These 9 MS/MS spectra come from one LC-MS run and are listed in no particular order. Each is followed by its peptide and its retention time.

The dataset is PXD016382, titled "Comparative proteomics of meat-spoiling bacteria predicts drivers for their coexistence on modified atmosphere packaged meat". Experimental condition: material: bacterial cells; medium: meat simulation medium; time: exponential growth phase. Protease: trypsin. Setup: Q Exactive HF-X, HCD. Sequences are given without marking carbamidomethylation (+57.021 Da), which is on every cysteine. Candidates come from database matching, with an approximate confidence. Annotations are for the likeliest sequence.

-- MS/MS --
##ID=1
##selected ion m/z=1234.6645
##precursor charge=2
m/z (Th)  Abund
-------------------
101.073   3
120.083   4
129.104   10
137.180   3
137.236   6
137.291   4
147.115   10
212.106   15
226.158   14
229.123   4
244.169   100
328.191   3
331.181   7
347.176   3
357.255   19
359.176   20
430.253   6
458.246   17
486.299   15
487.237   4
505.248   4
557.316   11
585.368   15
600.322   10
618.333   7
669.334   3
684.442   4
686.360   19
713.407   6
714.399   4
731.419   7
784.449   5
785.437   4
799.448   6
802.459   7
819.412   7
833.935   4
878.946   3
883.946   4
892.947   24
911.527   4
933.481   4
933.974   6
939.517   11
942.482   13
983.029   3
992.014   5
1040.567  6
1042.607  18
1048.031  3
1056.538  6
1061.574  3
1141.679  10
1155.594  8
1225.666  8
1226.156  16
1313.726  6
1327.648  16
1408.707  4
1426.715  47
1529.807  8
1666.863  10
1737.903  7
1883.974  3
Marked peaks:
imm Q	101.073
imm F	120.083
y1-H2O	129.104
y1	147.115
int PN	212.106
y2-H2O	226.158
int VE	229.123
y2	244.169
int VVE	328.191
b3	347.176
y3	357.255
int PNF	359.176
int VPNF	458.246
y4	486.299
b5-H2O	487.237
b5	505.248
int PNFVV	557.316
y5	585.368
b6-H2O	600.322
b6	618.333
y6	684.442
int PNFVVE	686.360
b7-H2O	713.407
b7	731.419
b8-H2O	784.449
b8-NH3	785.437
b8	802.459
b16²⁺	819.412
y15²⁺	833.935
b17-H2O²⁺	883.946
b17²⁺	892.947
a9	911.527
b18-H2O²⁺	933.481
b18-NH3²⁺	933.974
b9	939.517
b18²⁺	942.482
b19²⁺	992.014
b10	1040.567
y9	1042.607
b20-NH3²⁺	1048.031
b20²⁺	1056.538
y20²⁺	1061.574
y10	1141.679
b11	1155.594
prec-H2O²⁺	1225.666
prec-NH3²⁺	1226.156
y12	1313.726
b13	1327.648
b14-H2O	1408.707
b14	1426.715
y14	1529.807
y15	1666.863
y16	1737.903
Match: AFQGTLLAHTDGDVPNFVVEIPK
Reliability: 0.99
Eluted at 58.1 min

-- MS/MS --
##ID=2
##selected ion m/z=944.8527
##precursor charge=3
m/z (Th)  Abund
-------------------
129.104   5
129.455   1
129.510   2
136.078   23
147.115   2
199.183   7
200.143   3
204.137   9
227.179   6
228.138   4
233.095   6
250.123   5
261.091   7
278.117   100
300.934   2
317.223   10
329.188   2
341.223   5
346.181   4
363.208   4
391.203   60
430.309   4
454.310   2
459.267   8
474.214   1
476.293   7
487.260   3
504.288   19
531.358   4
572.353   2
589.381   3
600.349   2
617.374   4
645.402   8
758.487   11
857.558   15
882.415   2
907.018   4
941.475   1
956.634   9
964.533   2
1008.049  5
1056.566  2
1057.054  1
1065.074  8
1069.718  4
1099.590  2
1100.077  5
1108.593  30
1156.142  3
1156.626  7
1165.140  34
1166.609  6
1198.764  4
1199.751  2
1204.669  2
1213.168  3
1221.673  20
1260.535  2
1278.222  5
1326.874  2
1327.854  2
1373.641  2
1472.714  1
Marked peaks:
y1-H2O	129.104
imm Y	136.078
y1	147.115
int II-CO	199.183
int NI-CO	200.143
y2	204.137
int II	227.179
int NI	228.138
a2	250.123
b2-NH3	261.091
b2	278.117
y3	317.223
int LNT	329.188
int NII	341.223
a3	363.208
b3	391.203
y4	430.309
int NIIL	454.310
a4	476.293
b4-NH3	487.260
b4	504.288
y5	531.358
a5	589.381
b5-NH3	600.349
b5	617.374
y6	645.402
y7	758.487
y8	857.558
b15²⁺	882.415
y16²⁺	907.018
y9	956.634
y17²⁺	964.533
y18²⁺	1008.049
y19-NH3²⁺	1056.566
y19²⁺	1065.074
y10	1069.718
y20-H2O²⁺	1099.590
y20-NH3²⁺	1100.077
y20²⁺	1108.593
y21-NH3²⁺	1156.626
y21²⁺	1165.140
y11	1198.764
y22-NH3²⁺	1213.168
y22²⁺	1221.673
y23²⁺	1278.222
Match: YNIILSNSDNNEEKELVVLNTLLGK
Reliability: 0.99
Eluted at 63.0 min

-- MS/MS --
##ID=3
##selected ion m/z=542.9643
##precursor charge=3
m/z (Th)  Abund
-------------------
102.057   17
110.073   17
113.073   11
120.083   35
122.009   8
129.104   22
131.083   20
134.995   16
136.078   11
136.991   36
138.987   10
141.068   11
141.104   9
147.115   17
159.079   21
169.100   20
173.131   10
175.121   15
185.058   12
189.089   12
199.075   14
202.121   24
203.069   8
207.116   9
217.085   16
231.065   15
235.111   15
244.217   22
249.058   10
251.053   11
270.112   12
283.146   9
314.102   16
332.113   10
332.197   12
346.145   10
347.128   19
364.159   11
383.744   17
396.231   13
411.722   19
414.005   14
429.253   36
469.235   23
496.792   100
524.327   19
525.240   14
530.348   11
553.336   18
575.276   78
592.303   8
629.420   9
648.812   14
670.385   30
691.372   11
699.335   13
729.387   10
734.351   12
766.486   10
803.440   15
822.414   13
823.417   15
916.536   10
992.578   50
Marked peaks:
imm E	102.057
imm H	110.073
imm F	120.083
y1-H2O	129.104
a2	131.083
b2-H2O	141.068
y1	147.115
b2	159.079
b3-H2O	270.112
y6²⁺	383.744
y8²⁺	496.792
y4	530.348
y9²⁺	553.336
y5	629.420
y11²⁺	670.385
y6	766.486
y8	992.578
Match: ASESFIPEHVLNRK
Reliability: 0.99
Eluted at 40.8 min

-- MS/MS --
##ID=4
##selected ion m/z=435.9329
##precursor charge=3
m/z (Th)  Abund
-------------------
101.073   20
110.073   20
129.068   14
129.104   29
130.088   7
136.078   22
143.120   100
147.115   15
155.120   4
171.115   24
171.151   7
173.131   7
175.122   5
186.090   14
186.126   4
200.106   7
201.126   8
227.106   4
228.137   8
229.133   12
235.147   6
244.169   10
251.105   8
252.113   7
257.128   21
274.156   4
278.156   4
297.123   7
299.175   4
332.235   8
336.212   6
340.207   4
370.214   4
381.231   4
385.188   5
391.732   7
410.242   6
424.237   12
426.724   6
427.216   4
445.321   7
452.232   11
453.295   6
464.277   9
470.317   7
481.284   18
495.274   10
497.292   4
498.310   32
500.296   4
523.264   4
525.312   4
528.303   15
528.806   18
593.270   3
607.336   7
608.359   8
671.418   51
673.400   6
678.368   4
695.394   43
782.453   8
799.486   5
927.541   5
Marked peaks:
imm H	110.073
y1-H2O	129.104
y1-NH3	130.088
y1	147.115
y2	244.169
int ANA	257.128
int IAN	299.175
int IANA	370.214
y3	381.231
b4-NH3	410.242
int SINH	452.232
a5	470.317
b5-NH3	481.284
y4	495.274
b5	498.310
y5	608.359
y6-NH3	678.368
y6	695.394
Match: KIANAISINHPK
Reliability: 0.99
Eluted at 30.2 min

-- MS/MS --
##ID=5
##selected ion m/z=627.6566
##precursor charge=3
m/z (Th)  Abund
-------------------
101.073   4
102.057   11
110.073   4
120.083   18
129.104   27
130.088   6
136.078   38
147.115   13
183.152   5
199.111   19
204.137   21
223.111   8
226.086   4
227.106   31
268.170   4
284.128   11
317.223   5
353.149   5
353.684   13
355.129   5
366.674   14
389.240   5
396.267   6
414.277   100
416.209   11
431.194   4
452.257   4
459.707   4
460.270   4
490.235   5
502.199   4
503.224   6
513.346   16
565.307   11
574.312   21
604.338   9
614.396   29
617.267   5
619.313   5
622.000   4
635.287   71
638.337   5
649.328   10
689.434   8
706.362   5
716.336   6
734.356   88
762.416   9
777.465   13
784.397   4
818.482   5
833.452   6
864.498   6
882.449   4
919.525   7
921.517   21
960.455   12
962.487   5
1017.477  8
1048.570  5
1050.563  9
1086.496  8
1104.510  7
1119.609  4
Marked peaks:
imm E	102.057
imm F	120.083
y1-H2O	129.104
y1-NH3	130.088
imm Y	136.078
y1	147.115
int PE-CO	199.111
y2	204.137
int PE	227.106
int PLG	268.170
int PEG	284.128
y3	317.223
y4-H2O	396.267
y4	414.277
b7²⁺	416.209
y9-H2O²⁺	452.257
y5	513.346
y11-H2O²⁺	565.307
y11²⁺	574.312
y6	614.396
b5	635.287
a6	706.362
b6	734.356
y7	777.465
y8	864.498
y9	921.517
b8	960.455
b9	1017.477
y10	1050.563
b10-H2O	1086.496
b10	1104.510
Match: SFREDVPEGSYTVPLGK
Reliability: 0.90
Eluted at 44.3 min

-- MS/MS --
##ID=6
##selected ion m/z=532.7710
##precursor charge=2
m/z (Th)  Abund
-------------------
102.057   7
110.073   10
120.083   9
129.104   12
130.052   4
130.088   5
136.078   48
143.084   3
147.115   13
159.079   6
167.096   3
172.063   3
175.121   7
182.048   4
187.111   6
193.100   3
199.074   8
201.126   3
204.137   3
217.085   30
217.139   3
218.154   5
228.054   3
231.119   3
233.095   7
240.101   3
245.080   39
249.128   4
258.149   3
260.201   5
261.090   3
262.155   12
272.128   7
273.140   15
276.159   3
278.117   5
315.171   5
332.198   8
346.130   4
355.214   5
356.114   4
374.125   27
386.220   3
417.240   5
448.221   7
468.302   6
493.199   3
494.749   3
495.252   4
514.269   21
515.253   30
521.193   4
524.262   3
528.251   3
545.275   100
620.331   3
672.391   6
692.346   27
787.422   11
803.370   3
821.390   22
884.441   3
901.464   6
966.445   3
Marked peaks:
imm H	110.073
imm F	120.083
y1-H2O	129.104
y1-NH3	130.088
imm Y	136.078
y1	147.115
y2-NH3	201.126
y2	218.154
b2-NH3	261.090
b2	278.117
y3	355.214
y4	468.302
prec-NH3²⁺	524.262
y6	672.391
y7	787.422
y8-NH3	884.441
y8	901.464
Match: YNDGFLHAK
Reliability: 0.99
Eluted at 34.5 min

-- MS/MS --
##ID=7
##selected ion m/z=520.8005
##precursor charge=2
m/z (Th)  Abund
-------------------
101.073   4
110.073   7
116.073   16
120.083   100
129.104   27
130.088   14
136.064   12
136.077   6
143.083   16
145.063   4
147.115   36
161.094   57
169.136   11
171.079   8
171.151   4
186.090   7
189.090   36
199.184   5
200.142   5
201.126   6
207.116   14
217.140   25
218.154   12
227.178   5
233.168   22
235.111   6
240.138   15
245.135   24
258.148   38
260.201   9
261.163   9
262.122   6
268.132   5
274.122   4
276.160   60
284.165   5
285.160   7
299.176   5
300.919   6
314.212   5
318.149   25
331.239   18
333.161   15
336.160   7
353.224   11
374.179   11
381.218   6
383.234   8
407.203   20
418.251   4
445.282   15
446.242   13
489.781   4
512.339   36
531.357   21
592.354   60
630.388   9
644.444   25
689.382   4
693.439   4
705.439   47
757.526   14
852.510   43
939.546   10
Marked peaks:
imm F	120.083
y1-H2O	129.104
y1-NH3	130.088
y1	147.115
a2	161.094
b2-H2O	171.079
b2	189.090
int SF-CO	207.116
int FL-CO	233.168
int SF	235.111
y2	260.201
int FL	261.163
int FN	262.122
int NAL	299.176
y3-NH3	314.212
b3-H2O	318.149
y3	331.239
int FNA	333.161
b3	336.160
y6²⁺	353.224
y4	445.282
y5	592.354
y6	705.439
y7	852.510
y8	939.546
Match: TSFLFNALK
Reliability: 0.99
Probably co-isolated: QGVILSIIAK, 2+, precursor 521.34. Ions: b2 186.090, y2 218.154, b3 285.160, y5 531.357, y6 644.444, y7 757.526
Eluted at 56.0 min

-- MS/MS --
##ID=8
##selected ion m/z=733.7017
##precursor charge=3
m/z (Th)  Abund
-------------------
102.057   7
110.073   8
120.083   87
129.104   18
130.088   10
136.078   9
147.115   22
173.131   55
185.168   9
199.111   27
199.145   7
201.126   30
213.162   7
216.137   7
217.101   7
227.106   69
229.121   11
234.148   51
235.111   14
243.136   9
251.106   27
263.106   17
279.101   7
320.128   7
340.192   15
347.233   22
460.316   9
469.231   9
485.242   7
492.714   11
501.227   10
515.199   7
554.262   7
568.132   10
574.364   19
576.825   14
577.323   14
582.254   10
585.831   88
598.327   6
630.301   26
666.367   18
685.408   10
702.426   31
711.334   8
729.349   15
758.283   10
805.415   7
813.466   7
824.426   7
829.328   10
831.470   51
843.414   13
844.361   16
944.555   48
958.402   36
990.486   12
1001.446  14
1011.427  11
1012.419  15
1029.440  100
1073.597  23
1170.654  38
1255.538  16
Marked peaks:
imm E	102.057
imm H	110.073
imm F	120.083
y1-H2O	129.104
y1-NH3	130.088
y1	147.115
a2	173.131
int PE-CO	199.111
b2	201.126
y2-H2O	216.137
int PE	227.106
y2	234.148
int FD-CO	235.111
int IE	243.136
int FD	263.106
int PEL	340.192
y3	347.233
y4	460.316
int LEQN	485.242
int DHFD	515.199
a5	554.262
y5	574.364
y10-H2O²⁺	576.825
y10-NH3²⁺	577.323
b5	582.254
y10²⁺	585.831
y6	702.426
y7	831.470
b7	844.361
y8	944.555
b8	958.402
a9	1001.446
b9-H2O	1011.427
b9-NH3	1012.419
b9	1029.440
y9	1073.597
y10	1170.654
b11	1255.538
Match: SIEDHFDNAPELEQNLLSK
Reliability: 0.99
Eluted at 52.1 min

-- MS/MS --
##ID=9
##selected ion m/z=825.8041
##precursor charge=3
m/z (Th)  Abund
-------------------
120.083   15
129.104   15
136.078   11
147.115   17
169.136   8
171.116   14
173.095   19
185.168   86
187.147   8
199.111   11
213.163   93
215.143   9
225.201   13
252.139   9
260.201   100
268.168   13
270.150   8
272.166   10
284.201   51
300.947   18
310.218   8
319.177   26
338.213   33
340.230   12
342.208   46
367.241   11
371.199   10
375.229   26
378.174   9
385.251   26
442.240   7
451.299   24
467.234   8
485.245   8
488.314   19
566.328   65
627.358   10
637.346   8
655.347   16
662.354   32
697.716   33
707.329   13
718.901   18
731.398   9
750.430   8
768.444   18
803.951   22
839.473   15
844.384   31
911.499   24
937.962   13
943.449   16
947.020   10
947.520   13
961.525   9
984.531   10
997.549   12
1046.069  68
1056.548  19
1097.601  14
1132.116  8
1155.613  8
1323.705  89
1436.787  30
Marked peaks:
int VA	171.116
int AT	173.095
a2	185.168
int TP	199.111
b2	213.163
int ATP-H2O	252.139
int PAV	268.168
int ATP	270.150
int VAT	272.166
b3	284.201
y3	319.177
b4-H2O	367.241
int ATPT	371.199
b4	385.251
int PTAGSA	485.245
y12²⁺	662.354
y6	707.329
y13²⁺	718.901
y22³⁺	731.398
y15²⁺	803.951
y16²⁺	839.473
y7	844.384
y18²⁺	911.499
y8	943.449
y19²⁺	947.020
y19²⁺ iso1	947.520
y20²⁺	997.549
y21²⁺	1046.069
y9	1056.548
y23²⁺	1132.116
y10	1155.613
y12	1323.705
y13	1436.787
Match: IVATPTAGSAGILPAVLVHCLDSGR
Reliability: 0.90
Eluted at 60.7 min